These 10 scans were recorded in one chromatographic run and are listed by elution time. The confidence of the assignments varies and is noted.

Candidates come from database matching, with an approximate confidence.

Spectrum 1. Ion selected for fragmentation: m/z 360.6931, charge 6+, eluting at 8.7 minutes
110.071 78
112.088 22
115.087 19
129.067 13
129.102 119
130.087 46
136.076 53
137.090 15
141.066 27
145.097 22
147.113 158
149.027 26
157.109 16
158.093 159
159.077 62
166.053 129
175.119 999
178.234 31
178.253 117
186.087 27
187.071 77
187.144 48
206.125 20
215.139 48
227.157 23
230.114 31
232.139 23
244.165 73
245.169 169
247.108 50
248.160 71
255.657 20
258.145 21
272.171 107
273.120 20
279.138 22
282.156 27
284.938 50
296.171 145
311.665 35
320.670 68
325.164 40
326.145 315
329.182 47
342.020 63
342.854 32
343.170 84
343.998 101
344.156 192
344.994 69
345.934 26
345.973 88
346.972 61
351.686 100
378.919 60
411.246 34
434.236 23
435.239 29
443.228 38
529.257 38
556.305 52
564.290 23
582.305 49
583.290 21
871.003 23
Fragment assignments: no ion series assigned
Candidate peptides: not identified

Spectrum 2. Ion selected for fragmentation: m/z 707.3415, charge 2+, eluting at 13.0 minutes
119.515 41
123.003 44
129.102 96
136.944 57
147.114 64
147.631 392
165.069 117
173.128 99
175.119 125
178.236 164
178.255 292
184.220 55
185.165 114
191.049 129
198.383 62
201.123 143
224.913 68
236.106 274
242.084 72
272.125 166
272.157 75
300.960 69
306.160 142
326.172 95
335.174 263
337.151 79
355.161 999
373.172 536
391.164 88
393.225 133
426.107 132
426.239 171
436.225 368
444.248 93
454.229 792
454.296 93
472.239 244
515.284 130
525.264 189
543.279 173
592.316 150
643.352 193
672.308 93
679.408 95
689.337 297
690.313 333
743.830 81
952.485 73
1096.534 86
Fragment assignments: no ion series assigned
Candidate peptides: unknown

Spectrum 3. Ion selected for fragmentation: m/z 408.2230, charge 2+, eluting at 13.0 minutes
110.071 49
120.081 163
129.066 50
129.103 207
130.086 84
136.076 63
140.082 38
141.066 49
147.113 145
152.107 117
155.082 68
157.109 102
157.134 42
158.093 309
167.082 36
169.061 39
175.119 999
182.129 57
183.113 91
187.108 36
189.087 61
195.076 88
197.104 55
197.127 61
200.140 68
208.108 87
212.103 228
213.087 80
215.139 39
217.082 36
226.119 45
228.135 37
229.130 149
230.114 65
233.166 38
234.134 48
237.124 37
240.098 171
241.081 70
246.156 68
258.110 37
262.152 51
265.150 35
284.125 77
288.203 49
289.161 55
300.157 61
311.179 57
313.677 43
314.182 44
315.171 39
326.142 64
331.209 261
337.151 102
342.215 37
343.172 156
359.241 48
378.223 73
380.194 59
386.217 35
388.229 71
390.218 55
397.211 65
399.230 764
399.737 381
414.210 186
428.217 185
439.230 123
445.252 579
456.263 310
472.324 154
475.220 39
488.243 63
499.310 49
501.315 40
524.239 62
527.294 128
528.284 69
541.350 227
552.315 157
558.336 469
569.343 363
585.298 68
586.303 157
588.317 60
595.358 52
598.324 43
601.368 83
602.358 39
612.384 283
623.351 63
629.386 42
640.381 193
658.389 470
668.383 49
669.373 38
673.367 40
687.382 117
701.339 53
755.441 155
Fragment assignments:
175.119 → y1
331.209 → y3
445.252 → y4
558.336 → y5
687.382 → y6
258.110 → b2
157.109 → y1-H2O
158.093 → y1-NH3
314.182 → y3-NH3
669.373 → y6-H2O
240.098 → b2-H2O
241.081 → b2-NH3
230.114 → a2
Candidate peptides:
1) QEINGVR	0.90
Apparently also in the isolation window: RGELLAR [z=2] - y2 246.156, b3 343.172, y3 359.241, y4 472.324, b5 569.343, y5 601.368, b6 640.381, y6 658.389

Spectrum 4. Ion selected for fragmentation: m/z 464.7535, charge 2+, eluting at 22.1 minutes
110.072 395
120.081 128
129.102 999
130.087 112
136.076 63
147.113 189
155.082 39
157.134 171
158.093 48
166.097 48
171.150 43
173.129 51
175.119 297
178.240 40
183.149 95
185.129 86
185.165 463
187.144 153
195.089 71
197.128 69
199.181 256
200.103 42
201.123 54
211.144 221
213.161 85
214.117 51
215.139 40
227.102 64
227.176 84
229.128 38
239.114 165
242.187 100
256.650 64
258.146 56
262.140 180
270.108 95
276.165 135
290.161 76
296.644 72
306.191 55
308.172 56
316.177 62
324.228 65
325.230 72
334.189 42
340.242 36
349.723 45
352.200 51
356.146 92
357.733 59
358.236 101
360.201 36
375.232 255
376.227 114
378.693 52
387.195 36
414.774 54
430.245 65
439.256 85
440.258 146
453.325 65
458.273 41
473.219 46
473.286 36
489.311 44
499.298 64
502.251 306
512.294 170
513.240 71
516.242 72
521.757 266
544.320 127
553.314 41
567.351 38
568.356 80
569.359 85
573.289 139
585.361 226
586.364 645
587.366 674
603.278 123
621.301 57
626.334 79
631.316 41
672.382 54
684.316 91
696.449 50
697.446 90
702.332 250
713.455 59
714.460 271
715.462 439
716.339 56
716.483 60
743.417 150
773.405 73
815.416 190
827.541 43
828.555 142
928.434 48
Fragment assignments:
147.113 → y1
502.251 → y4
573.289 → y5
702.332 → y6
815.416 → y7
227.176 → b2
129.102 → y1-H2O
130.087 → y1-NH3
258.146 → y2-H2O
684.316 → y6-H2O
199.181 → a2
Candidate peptides:
1) ILEAPEEK	0.85
Apparently also in the isolation window: HTIPGDFNHVTR [z=3] - y1 175.119, b2 239.114, y2 276.165, b3 352.200, y4 512.294, b6 621.301, y5 626.334, y6 773.405

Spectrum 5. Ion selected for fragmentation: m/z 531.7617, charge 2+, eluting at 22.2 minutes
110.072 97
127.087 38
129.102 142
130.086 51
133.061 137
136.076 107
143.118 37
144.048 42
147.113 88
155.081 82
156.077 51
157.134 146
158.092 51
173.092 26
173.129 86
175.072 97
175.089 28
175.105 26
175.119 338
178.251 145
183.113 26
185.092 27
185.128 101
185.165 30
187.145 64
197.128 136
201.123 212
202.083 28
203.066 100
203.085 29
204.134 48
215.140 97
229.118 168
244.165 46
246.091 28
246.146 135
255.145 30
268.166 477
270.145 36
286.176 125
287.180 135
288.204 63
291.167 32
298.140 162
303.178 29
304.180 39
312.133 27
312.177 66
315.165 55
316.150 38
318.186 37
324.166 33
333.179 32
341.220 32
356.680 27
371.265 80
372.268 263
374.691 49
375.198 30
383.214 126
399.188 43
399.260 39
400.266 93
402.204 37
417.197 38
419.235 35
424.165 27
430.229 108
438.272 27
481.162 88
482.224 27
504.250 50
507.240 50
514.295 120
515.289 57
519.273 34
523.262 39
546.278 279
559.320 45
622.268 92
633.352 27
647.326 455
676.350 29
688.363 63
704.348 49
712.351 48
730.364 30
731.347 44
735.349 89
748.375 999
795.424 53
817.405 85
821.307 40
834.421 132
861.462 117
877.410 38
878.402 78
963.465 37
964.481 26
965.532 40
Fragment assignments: no ion series assigned
Candidate peptides: no peptide assigned

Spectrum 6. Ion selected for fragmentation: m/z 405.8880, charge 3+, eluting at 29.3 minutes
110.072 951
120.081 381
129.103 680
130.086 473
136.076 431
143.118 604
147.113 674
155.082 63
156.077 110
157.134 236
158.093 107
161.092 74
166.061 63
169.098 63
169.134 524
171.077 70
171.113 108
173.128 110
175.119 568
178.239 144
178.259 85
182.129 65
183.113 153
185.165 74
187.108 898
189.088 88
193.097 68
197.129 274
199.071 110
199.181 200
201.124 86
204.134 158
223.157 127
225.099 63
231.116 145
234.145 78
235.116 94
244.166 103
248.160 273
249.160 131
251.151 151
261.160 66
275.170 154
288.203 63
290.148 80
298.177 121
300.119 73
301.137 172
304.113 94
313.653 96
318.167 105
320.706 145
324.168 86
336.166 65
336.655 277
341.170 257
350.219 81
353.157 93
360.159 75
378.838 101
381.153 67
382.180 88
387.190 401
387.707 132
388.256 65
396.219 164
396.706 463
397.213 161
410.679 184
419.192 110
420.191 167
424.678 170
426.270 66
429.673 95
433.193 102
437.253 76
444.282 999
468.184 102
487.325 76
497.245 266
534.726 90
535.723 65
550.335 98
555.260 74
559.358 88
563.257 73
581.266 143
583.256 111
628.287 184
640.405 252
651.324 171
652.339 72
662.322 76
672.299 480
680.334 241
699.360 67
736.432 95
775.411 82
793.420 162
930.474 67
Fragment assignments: no ion series assigned
Candidate peptides: no confident match

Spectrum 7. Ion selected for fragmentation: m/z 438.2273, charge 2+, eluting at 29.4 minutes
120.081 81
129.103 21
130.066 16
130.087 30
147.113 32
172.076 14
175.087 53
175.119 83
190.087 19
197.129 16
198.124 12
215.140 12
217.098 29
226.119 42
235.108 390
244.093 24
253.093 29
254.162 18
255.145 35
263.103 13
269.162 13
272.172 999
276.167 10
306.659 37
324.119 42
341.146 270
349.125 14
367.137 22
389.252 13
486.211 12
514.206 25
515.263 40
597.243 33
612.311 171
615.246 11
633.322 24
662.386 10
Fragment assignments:
175.119 → y1
276.167 → y2
389.252 → y3
633.322 → y5
215.140 → a2
Candidate peptides:
1) ELDELTR	0.65

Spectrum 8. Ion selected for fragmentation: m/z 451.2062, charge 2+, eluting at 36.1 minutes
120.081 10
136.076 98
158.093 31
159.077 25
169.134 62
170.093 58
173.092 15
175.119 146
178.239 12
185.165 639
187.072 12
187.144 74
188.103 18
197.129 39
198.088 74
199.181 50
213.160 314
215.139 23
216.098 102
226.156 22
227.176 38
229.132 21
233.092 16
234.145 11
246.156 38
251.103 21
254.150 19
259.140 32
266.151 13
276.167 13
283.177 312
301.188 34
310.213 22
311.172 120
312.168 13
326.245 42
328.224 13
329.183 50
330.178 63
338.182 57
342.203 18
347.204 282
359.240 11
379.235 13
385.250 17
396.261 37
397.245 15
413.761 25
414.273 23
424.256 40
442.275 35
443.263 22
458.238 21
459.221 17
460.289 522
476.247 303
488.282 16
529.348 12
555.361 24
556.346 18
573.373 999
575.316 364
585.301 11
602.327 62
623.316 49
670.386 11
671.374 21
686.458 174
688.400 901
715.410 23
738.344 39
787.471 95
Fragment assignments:
175.119 → y1
338.182 → y2
623.316 → y5
738.344 → y6
158.093 → y1-NH3
251.103 → a2
136.076 → Y immonium
Candidate peptides:
1) YDGLDYR	0.60
Apparently also in the isolation window: LVLVEATR [z=2] - b2 213.160, y2 276.167, b3 326.245, y3 347.204, y4 476.247, y5 575.316, y6 688.400, y7 787.471

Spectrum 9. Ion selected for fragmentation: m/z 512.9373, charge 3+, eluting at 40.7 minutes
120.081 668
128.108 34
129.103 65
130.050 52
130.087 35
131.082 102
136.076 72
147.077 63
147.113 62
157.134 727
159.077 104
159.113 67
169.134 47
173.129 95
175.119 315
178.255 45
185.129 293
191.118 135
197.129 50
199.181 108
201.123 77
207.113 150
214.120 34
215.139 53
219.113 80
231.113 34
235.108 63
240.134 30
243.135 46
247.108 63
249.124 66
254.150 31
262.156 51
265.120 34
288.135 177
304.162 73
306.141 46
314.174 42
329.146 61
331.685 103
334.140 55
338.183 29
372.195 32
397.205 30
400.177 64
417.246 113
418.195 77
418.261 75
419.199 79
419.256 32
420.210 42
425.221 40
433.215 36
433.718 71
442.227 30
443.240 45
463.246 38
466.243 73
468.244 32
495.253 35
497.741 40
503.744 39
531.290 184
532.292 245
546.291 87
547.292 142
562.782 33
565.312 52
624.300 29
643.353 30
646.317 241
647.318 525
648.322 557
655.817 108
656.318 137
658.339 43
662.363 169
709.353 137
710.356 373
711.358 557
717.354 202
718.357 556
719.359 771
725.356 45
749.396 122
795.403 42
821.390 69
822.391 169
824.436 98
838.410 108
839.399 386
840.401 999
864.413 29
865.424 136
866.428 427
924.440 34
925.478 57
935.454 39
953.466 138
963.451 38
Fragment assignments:
175.119 → y1
658.339 → y5
795.403 → y6
924.440 → y7
562.782 → y9++
655.817 → y11++
199.181 → a2
120.081 → F immonium
656.318 → y11++ 13C
Candidate peptides:
1) LIGESLEHFQAHR	0.35
Apparently also in the isolation window: ALEYEIER [z=2] - b2 185.129, y2 304.162, y3 417.246, y4 546.291, y5 709.353, b6 719.359

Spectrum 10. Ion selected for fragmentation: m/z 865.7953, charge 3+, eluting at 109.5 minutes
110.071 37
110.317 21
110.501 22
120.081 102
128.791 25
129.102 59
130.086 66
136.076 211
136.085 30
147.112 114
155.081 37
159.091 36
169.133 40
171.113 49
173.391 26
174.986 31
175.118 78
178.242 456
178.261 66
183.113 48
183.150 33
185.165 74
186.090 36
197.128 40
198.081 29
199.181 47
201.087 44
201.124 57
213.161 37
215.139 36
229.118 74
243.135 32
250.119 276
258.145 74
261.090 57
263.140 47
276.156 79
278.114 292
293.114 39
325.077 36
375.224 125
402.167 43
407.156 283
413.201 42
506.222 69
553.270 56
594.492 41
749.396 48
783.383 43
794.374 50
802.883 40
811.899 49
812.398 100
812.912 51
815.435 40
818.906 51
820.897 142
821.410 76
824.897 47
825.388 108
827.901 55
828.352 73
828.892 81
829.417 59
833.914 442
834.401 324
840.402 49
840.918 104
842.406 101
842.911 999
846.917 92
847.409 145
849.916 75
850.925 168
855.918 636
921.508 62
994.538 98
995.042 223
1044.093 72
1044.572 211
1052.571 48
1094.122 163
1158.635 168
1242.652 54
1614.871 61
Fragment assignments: no ion series assigned
Candidate peptides: unknown

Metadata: In terms of species, the sample is from Moorella thermoacetica ATCC 39073. Sample conditions: strain: ATCC 39073. Enzyme used for proteolysis: trypsin. Precursors were fragmented using HCD; instrument: Orbitrap Fusion Lumos.